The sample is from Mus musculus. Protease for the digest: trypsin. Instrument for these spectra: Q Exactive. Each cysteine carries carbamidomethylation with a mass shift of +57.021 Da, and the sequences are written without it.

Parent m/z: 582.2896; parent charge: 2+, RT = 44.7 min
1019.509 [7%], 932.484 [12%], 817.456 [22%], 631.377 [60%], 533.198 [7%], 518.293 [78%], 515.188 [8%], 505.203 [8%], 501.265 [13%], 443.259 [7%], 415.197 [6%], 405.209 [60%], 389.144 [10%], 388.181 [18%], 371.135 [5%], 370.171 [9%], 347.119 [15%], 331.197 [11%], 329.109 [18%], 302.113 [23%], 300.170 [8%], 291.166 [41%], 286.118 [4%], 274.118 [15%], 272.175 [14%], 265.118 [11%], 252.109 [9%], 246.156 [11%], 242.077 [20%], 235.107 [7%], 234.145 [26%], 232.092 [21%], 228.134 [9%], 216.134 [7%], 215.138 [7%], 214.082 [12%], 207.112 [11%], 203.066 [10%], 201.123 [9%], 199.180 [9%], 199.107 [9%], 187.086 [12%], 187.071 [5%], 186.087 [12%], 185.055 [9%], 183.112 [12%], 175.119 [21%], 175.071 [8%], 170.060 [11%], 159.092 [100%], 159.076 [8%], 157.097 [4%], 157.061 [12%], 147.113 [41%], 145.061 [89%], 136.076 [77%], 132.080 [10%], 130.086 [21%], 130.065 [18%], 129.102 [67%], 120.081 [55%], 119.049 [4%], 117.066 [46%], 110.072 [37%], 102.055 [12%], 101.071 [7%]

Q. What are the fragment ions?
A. {"y(1) +K": 147.11, "y(2) +S": 234.15, "y(3) +G": 291.17, "y(4) +N": 405.21, "y(5) +L": 518.29, "y(6) +I": 631.38, "y(7) +W": 817.46, "y(8) +D": 932.48, "y(9) +S": 1019.51, "b(2) +SG": 145.06, "b(3) +S": 232.09, "b(4) +D": 347.12, "b(5) +W": 533.20, "y(1)-H2O": 129.10, "y(1)-NH3": 130.09, "y(2)-H2O": 216.13, "y(4)-NH3": 388.18, "y(5)-NH3": 501.27, "b(3)-H2O": 214.08, "b(4)-H2O": 329.11, "b(5)-H2O": 515.19, "a(2)": 117.07, "a(5)": 505.20, "int SD-CO": 175.07, "int SD-H2O": 185.06, "int SD": 203.07, "int LN": 228.13, "int WI-CO": 272.18, "int DW-CO": 274.12, "int WI": 300.17, "int DW": 302.11, "int SDW-H2O": 371.14, "int SDW": 389.14, "int DWI": 415.20, "Imm-W": 159.09}

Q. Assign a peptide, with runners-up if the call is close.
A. SGSDWILNGSK (confidence 99%)

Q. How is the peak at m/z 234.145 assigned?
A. The ion at m/z 234.145 is y(2), corresponding to the last 2 residues (SK), charge 1+.

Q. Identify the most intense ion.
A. Assignment for m/z 159.092: Imm-W, i.e. the immonium ion of tryptophan.

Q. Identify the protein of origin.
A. Long-chain specific acyl-CoA dehydrogenase, mitochondrial (Acadl, P51174), residues 191 to 201.